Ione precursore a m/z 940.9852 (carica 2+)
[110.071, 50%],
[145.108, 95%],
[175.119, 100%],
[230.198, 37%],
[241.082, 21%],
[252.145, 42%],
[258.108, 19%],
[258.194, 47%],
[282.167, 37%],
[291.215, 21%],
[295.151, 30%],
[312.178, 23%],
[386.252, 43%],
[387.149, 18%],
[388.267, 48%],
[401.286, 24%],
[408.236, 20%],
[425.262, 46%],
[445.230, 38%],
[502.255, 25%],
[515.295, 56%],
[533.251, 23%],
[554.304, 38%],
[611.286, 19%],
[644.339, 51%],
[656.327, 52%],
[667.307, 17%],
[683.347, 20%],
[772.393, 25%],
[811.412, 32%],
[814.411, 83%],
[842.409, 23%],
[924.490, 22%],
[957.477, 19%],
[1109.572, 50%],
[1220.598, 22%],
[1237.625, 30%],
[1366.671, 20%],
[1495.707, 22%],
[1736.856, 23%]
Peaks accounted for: 110.07 immonium H | 145.11 whole tag | 175.12 y1 | 230.20 a1 | 258.11 internal QE | 258.19 b1 | 295.15 y2-NH3 | 312.18 y2 | 386.25 b2 | 387.15 internal QEE | 408.24 y3-NH3 | 425.26 y3 | 515.30 b3 | 554.30 y4 | 644.34 b4 | 683.35 y5 | 772.39 b5 | 811.41 y6 | 924.49 y7 | 957.48 b7 | 1109.57 y9 | 1220.60 y10-NH3 | 1237.63 y10 | 1366.67 y11 | 1495.71 y12
Call: [+144.1021]-LQEEQGQLQEELHR
Estimated confidence: 99%
Mods: an iTRAQ 4-plex tag on the N-terminus
Chemical formula: C76[13C]3H129N24[15N]O28
Calculated monoisotopic mass: 1879.9510 Da
Error: +2.6 ppm
Protein match: Coiled-coil domain-containing protein 136 (Ccdc136, Q3TVA9)
Position in protein: 572-585
Measured neutral mass: 1879.956 Da
Order taken from the database: G6-Q7

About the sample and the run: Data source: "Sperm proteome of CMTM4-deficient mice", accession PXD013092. Source species: Mus musculus. The sample: material: sperm; itraq mix: Cmtm4 knockout and wild type. Proteins were subjected to digestion with trypsin. Instrument | Q Exactive.